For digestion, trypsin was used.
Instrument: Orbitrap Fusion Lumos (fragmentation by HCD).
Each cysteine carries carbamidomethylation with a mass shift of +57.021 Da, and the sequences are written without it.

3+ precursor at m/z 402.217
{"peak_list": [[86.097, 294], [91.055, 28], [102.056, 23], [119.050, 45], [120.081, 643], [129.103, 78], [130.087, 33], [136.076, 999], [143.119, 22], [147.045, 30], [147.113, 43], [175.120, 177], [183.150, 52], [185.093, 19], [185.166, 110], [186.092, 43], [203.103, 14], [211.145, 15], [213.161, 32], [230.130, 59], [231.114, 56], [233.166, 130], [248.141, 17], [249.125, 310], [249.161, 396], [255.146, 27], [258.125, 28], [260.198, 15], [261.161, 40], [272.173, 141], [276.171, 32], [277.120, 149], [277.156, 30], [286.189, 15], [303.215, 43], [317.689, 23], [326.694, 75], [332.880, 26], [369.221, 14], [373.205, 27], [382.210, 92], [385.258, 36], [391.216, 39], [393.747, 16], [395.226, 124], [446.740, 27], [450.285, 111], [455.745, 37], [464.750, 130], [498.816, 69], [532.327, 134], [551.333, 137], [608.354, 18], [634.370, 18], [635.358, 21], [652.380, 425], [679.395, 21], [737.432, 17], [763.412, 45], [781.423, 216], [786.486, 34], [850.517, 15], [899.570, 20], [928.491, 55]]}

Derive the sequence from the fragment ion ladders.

Since the precursor at m/z 402.217 has charge 3+, its neutral mass is 1203.629 Da.

From the C-terminus, the y series, with water plus one proton (19.018) as its origin:
y1 175.120: +156.102 = R
y2 303.215: +128.095 = K
y3 450.285: +147.070 = F
y4 551.333: +101.048 = T
y5 652.380: +101.047 = T
y6 781.423: +129.043 = E
y7 928.491: +147.068 = F
The last y ion falls 276.15 short of MH+, which corresponds to a gap that may be L/I + Y (this step gives no order)

Combined: [276.15]FETTFKR. These steps give only the mass of each gap.

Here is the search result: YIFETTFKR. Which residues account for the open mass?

Gap 276.15 -> YI (276.147)
Whole peptide: calculated 1203.629 Da, measured 1203.629.

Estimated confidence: 99%
Identified fragments: y1 +R (175.120) | y2 +K (303.215) | y3 +F (450.285) | y4 +T (551.333) | y4++ (276.171) | y5 +T (652.380) | y5++ (326.694) | y6 +E (781.423) | y6++ (391.216) | y7 +F (928.491) | y7++ (464.750) | b2 +YI (277.156) | y2-NH3 (286.189) | y5-H2O (634.370) | y5-NH3 (635.358) | y5-H2O++ (317.689) | y6-H2O (763.412) | y6-H2O++ (382.210) | y7-H2O++ (455.745) | a2 (249.161) | int(TT-H2O) (185.093) | int(TT) (203.103) | int(TF-H2O) (231.114) | int(IF-CO) (233.166) | int(TF) (249.125) | int(IF) (261.161) | int(FE) (277.120) | Imm-L/I (86.097) | Imm-E (102.056) | Imm-F (120.081) | Imm-Y (136.076)